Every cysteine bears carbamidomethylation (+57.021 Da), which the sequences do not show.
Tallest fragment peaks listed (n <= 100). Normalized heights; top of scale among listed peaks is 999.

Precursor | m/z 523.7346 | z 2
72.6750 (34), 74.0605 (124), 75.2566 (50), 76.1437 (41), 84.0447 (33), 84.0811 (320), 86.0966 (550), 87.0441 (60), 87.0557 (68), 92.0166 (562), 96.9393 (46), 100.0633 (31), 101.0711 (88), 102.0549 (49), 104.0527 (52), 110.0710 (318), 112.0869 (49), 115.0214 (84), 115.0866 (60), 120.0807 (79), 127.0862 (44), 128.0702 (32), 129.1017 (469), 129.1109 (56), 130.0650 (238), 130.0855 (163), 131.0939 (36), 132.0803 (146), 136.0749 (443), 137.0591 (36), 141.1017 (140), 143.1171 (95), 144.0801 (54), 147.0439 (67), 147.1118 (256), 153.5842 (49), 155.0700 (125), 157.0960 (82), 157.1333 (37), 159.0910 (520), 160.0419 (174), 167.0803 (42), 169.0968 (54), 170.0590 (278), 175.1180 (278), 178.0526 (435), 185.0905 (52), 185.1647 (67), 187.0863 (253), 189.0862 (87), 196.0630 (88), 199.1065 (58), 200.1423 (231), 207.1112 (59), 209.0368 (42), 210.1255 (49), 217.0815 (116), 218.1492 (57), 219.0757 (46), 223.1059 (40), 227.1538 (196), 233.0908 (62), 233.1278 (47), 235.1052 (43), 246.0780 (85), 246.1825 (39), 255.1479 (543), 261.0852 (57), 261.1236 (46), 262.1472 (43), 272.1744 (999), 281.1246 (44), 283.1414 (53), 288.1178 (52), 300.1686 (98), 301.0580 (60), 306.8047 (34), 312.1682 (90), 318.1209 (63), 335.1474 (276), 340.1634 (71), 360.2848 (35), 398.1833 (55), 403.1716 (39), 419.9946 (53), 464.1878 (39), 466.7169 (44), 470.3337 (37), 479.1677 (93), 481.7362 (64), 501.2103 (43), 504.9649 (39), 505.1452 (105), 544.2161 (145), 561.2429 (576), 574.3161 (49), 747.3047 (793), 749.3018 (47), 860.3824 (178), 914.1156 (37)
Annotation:
* 175.12 = y1+
* 335.15 = y2+
* 464.19 = y3+
* 561.24 = y4+
* 281.12 = y4++
* 747.30 = y6+
* 860.38 = y7+
* 300.17 = b2+
* 318.12 = y2-NH3+
* 544.22 = y4-NH3+
* 272.17 = a2+
* 84.04 = imm E-H2O
* 86.10 = imm L/I
* 102.05 = imm E
* 112.09 = imm R-NH3
* 129.11 = imm R
* 159.09 = imm W
Sequence: WIGEPECR
Chance of being right: 90%
Other contenders: n/a
Mods: only the fixed ones
Elemental formula: C45H67N13O14S
Share of listed intensity explained: 34%
Cleavages seen: 6 of 7
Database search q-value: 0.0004
Residues whose order the peaks leave open: G3-E4

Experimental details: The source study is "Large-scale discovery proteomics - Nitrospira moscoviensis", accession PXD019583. Origin (species): Nitrospira moscoviensis. Recorded for this sample: run type: fraction series; strain: M-1; genome: NZ_CP011801.1; material: cells; medium: NOB mineral salts medium with nitrite; setting: membrane bioreactor, steady state; extract: soluble protein fraction, high pH reversed-phase fractionated; fraction: high pH fraction 3. Cleaved with trypsin. What were the spectra measured on? Q Exactive.